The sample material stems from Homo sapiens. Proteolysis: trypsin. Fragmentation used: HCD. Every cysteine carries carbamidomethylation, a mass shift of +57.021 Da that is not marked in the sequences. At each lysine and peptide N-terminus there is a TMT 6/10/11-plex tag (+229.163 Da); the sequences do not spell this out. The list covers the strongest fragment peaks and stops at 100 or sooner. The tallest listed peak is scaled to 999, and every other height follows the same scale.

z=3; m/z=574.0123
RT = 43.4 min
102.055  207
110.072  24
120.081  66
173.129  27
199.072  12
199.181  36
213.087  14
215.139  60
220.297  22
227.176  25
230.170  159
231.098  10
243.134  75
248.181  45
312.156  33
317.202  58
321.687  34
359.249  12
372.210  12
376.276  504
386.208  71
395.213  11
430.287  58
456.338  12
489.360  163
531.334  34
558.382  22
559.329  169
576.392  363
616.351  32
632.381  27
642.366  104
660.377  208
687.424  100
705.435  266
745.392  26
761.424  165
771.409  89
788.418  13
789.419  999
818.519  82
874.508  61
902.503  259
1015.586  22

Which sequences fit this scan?
SLETEILESLK, 0.99

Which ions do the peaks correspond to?
789.42 = b(5); 376.28 = y(1); 576.39 = y(3); 705.44 = y(4); 902.50 = b(6); 660.38 = b(4); 102.06 = E immonium; 559.33 = b(3); 761.42 = a(5); 489.36 = y(2); 230.17 = tag ion; 642.37 = b(4)-H2O; 687.42 = y(4)-H2O; 771.41 = b(5)-H2O; 818.52 = y(5); 243.13 = internal LE; 874.51 = a(6); 215.14 = internal LE-CO; 317.20 = b(1); 430.29 = b(2); 199.18 = internal IL-CO; 531.33 = a(3); 632.38 = a(4); 227.18 = internal IL; 558.38 = y(3)-H2O; 1015.59 = b(7); 213.09 = internal ET-H2O; 359.25 = y(1)-NH3; 231.10 = internal ET

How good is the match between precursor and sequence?
Computed m/z 574.0097, giving +4.6 ppm error.

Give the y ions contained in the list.
y1, y2, y3, y4 and y5.